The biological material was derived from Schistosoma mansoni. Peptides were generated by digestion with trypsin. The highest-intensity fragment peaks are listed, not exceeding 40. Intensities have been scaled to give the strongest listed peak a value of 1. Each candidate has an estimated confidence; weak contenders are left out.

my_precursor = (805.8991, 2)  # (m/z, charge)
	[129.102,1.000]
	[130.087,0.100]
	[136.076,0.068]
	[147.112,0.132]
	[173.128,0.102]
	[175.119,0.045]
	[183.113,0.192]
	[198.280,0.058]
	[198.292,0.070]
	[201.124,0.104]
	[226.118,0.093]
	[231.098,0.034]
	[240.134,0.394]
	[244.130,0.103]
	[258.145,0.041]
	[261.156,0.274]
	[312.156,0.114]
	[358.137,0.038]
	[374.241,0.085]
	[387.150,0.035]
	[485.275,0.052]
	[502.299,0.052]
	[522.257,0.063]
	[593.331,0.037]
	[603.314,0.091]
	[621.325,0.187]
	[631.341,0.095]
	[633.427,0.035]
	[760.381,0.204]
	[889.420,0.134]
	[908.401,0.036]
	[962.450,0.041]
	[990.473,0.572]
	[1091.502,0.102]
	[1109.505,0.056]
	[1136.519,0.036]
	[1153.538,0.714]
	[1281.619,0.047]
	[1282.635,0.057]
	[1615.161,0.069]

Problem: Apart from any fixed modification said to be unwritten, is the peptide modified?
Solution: No reportable modification.

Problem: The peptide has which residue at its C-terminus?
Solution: Lysine, symbol K.

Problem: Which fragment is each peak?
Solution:
ion	m/z
y1-H2O	129.102
y1-NH3	130.087
imm(Y)	136.076
y1	147.112
a2	173.128
b2-H2O	183.113
b2	201.124
internal-TE	231.098
internal-EK-H2O	240.134
y2-NH3	244.130
internal-EK	258.145
y2	261.156
b3-H2O	312.156
y3	374.241
internal-EEQ	387.150
y4-NH3	485.275
y4	502.299
internal-TEKY	522.257
a5	593.331
b5-H2O	603.314
b5	621.325
y5	631.341
y6	760.381
y7	889.420
b8-H2O	962.450
y8	990.473
b9	1109.505
y9-NH3	1136.519
y9	1153.538

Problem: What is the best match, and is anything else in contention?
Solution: VTEKYTEEEQLNK
Match confidence: very high

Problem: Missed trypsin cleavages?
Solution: No cut occurred after K4, so the count is 1.